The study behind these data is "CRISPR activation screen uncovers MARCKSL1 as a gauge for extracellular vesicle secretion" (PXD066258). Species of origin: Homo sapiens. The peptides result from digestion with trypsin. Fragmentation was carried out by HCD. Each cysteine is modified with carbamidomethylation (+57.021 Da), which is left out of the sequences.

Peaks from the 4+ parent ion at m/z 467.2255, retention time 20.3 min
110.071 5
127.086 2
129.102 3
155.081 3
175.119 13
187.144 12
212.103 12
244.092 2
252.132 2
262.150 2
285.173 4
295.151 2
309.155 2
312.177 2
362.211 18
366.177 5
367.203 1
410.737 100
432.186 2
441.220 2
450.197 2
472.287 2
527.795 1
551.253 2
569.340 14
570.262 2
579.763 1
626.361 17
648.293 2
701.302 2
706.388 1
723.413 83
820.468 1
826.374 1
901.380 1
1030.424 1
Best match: TIDQIHKEAEMEEHR
Probability correct: 90%
Modified residues: none; Calculated monoisotopic mass: 1864.8738 Da; Precursor error: -0.5 ppm; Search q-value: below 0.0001; Source protein: Eukaryotic translation initiation factor 4 gamma 1 (EIF4G1, Q04637); Organism: Homo sapiens; Order not shown by the fragments: T1-I2, D3-I5, A9-E10
Annotated peaks: 110.071 [imm. H] | 175.119 [y1] | 187.144 [a2] | 295.151 [y2-NH3] | 312.177 [y2] | 441.220 [y3] | 551.253 [y13^3] | 570.262 [y4] | 579.763 [y9^2] | 648.293 [y10^2] | 701.302 [y5] | 826.374 [y13^2] | 901.380 [y7] | 1030.424 [y8]